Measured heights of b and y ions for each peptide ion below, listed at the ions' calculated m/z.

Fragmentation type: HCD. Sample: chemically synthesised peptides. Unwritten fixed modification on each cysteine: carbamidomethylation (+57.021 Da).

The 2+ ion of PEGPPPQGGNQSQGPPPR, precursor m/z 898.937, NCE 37
175.119,4 "y1"
227.103,8 "b2"
272.172,6 "y2"
284.124,24 "b3"
369.224,6 "y3"
381.177,10 "b4"
466.277,17 "y4"
478.230,5 "b5"
523.299,16 "y5"
611.800,2 "y12++"
651.357,6 "y6"
660.326,27 "y13++"
703.341,3 "b7"
708.853,75 "y14++"
738.389,12 "y7"
757.379,18 "y15++"
866.448,7 "y8"
980.491,8 "y9"
1037.512,16 "y10"
1094.534,54 "y11"
1222.592,16 "y12"
1319.645,93 "y13"
1416.698,100 "y14"
1513.751,8 "y15"
1570.772,7 "y16"

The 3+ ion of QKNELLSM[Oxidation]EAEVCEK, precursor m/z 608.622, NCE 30
147.113,21 "y1"
257.161,1 "b2"
276.155,13 "y2"
307.169,6 "b5++"
363.711,4 "b6++"
371.204,4 "b3"
407.227,4 "b7++"
436.186,51 "y3"
480.745,2 "b8++"
500.246,6 "b4"
506.210,21 "y8++"
535.254,52 "y4"
549.726,18 "y9++"
580.784,2 "b10++"
606.268,4 "y10++"
613.330,19 "b5"
664.297,73 "y5"
726.414,13 "b6"
735.334,100 "y6"
813.446,5 "b7"
848.400,6 "y14++"
864.377,94 "y7"
1011.412,19 "y8"
1098.444,26 "y9"
1211.528,1 "y10"

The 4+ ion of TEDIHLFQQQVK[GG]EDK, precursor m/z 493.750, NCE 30
147.113,19 "y1"
231.098,31 "b2"
262.140,26 "y2"
298.637,5 "b5++"
346.124,11 "b3"
355.179,4 "b6++"
366.698,6 "y5++"
391.182,23 "y3"
428.714,8 "b7++"
459.209,3 "b4"
492.743,20 "b8++"
556.772,18 "b9++"
581.300,6 "y13+++"
596.267,15 "b5"
620.801,5 "b10++"
624.315,4 "y14+++"
632.320,9 "y9++"
633.320,100 "y4"
709.352,13 "b6"
732.389,56 "y5"
757.392,6 "y11++"
856.420,14 "b7"
860.447,11 "y6"
984.479,15 "b8"
1112.537,4 "b9"

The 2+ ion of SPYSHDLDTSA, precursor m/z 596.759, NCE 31
177.087,100 "y2"
185.092,21 "b2"
278.135,7 "y3"
344.140,9 "b6++"
348.155,6 "b3"
400.682,4 "b7++"
435.187,5 "b4"
458.196,44 "b8++"
508.720,21 "b9++"
552.236,5 "b10++"
572.246,9 "b5"
687.273,31 "b6"
758.332,3 "y7"
800.357,23 "b7"
845.364,5 "y8"
915.384,76 "b8"
1008.427,7 "y9"
1016.432,41 "b9"
1103.464,5 "b10"

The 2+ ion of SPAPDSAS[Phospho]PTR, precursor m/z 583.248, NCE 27
175.119,4 "y1"
185.092,38 "b2"
256.129,61 "b3"
353.182,2 "b4"
373.219,17 "y3"
455.687,62 "y8++"
468.209,3 "b5"
491.206,33 "y9++"
539.732,18 "y10++"
540.218,11 "y4"
555.241,2 "b6"
611.255,3 "y5"
698.287,8 "y6"
910.367,100 "y8"
981.404,23 "y9"